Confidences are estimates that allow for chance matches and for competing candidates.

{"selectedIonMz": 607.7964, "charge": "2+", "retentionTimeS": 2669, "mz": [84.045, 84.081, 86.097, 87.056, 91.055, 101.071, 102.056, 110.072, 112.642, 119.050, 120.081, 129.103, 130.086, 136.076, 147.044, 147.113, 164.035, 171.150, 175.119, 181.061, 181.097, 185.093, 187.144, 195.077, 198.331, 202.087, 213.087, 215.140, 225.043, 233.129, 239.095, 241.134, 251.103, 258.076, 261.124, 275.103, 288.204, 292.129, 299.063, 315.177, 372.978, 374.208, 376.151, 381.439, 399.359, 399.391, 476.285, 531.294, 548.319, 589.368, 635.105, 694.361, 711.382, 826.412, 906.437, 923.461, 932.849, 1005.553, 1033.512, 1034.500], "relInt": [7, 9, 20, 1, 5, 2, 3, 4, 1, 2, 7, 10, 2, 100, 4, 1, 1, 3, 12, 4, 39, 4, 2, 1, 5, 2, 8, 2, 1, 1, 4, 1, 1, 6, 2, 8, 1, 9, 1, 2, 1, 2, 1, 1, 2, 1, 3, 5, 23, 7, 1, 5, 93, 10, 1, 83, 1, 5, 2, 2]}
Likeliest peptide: YQPDYPYLR, probability 99%
Modifications: none | Molecular formula: C58H79N13O16 | Precursor mass error: +1.2 ppm | Backbone bonds with an ion: 6 of 8 | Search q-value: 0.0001 | Protein match: Anion exchange protein (G4VMR3) | Protein positions: 1079-1087 | Species: Schistosoma mansoni | Residues the ladder does not order: Y1-Q2, P6-Y7
Peak assignments: 136.076 (immonium Y), 711.382 (y5), 923.461 (y7), 548.319 (y4), 86.097 (immonium L/I), 175.119 (y1), 826.412 (y6), 292.129 (b2), 213.087 (int. PD), 275.103 (b2-NH3), 84.045 (immonium Q-NH3), 531.294 (y4-NH3), 694.361 (y5-NH3), 185.093 (int. PD-CO), 101.071 (immonium Q), 1033.512 (y8-H2O), 261.124 (int. YP), 374.208 (int. PYL), 1034.500 (y8-NH3), 906.437 (y7-NH3), 376.151 (int. PDY), 288.204 (y2), 233.129 (int. YP-CO)

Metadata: organism=Schistosoma mansoni. Protein digestion was performed with trypsin.